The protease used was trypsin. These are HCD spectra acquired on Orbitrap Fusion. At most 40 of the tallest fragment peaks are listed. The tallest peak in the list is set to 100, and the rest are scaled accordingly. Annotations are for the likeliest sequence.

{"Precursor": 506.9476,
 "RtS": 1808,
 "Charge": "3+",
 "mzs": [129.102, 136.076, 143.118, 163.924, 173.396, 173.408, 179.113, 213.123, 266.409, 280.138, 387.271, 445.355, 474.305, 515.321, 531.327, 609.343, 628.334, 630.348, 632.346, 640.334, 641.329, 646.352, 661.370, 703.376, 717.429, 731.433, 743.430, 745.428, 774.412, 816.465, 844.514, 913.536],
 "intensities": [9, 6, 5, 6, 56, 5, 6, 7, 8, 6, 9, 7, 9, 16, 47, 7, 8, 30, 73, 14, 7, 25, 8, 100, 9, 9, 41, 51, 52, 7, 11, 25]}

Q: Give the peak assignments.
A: 387.271 [y3], 474.305 [y4], 531.327 [y5], 646.352 [y6], 703.376 [y7], 774.412 [y8], 632.346 [b6], 745.428 [b7], 816.465 [b8], 717.429 [a7]

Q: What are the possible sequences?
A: KFGVAEIAGDGSVLR, firm, 99%
Probable co-eluting peptide: VGILDGPITK, 2+, precursor 506.81. Ions: 515.321 [y5], 630.348 [y6], 743.430 [y7], 913.536 [y9]